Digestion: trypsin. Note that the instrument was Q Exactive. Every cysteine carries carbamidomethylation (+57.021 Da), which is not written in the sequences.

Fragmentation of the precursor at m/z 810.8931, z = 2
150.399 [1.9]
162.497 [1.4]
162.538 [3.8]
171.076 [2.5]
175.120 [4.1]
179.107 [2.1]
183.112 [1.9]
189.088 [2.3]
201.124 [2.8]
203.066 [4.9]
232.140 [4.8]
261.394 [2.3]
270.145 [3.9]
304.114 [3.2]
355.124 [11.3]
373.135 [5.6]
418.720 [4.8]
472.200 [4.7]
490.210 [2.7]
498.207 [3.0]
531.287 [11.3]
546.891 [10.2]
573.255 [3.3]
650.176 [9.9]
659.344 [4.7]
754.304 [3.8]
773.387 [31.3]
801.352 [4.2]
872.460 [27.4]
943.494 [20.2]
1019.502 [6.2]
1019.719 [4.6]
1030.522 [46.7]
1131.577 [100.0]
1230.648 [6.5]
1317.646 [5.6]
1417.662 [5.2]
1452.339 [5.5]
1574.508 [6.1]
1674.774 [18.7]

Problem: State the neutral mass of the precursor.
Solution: From (m/z − 1.00728) × 2 we get 1619.772 Da.

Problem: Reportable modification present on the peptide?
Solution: No reportable modification.

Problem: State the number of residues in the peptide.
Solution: 16 residues in total.

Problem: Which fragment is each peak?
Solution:
m/z 175.120: y1
m/z 232.140: y2
m/z 531.287: y5
m/z 659.344: y6
m/z 773.387: y7
m/z 872.460: y8
m/z 943.494: y9
m/z 1030.522: y10
m/z 1131.577: y11
m/z 1230.648: y12
m/z 203.066: b2
m/z 304.114: b3
m/z 490.210: b5
m/z 373.135: b4-H2O
m/z 472.200: b5-H2O
m/z 573.255: b6-H2O
m/z 171.076: int TS-H2O
m/z 183.112: int VT-H2O
m/z 189.088: int TS
m/z 201.124: int VT

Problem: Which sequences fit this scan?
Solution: SDTSVTSAVNQGLEGR
Probability correct: 0.99
Could also be: none in contention